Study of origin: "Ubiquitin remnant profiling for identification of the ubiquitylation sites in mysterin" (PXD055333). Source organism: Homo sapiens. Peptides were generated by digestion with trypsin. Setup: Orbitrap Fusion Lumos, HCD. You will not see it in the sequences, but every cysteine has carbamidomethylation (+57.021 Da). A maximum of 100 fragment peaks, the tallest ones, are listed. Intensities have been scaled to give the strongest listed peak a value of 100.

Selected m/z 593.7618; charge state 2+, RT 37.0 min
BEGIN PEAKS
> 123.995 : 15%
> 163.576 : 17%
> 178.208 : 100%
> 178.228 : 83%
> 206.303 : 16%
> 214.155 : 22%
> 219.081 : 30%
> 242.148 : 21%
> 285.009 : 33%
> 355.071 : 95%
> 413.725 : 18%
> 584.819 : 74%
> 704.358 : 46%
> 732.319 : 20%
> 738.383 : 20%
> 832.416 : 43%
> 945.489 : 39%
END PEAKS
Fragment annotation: 219.081: a2+; 738.383: y5+
Call: DMDSSYAK(gg)R
Certainty: 60%